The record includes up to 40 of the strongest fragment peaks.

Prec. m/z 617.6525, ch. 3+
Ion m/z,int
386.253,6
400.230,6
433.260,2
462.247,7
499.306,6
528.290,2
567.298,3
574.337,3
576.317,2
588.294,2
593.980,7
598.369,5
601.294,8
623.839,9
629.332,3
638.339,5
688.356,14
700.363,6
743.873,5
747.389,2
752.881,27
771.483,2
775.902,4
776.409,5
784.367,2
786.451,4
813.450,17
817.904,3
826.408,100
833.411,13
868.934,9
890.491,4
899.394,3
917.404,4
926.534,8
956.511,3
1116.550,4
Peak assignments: 386.25: y(6)²⁺, 528.29: y(4)-NH3, 567.30: y(9)²⁺, 593.98: y(14)³⁺, 623.84: y(10)²⁺, 688.36: y(11)²⁺, 700.36: b(6)-H2O, 743.87: y(12)-H2O²⁺, 752.88: y(12)²⁺, 771.48: y(6), 817.90: y(13)-NH3²⁺, 826.41: y(13)²⁺, 956.51: y(8)-NH3, 1116.55: y(9)-NH3
Match: AKFEELC[Carbamidomethyl]SDLLDRVR - very likely
Formula: C79H131N23O26S | Error: +0.0 ppm | Matched intensity: 60% | Precursor neutral mass: 1849.936 Da

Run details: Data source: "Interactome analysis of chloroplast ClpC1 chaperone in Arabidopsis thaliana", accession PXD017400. Organism(s): Arabidopsis thaliana. Strep-Tactin XT affinity purification, SDS-PAGE, 6 gel slices per lane, in-gel trypsin digestion, nanoLC C18 100 min gradient, Q Exactive data-dependent MS/MS. Sample conditions: material: rosette leaf, StrepTactin affinity eluate. Protease: trypsin. Measured on Q Exactive.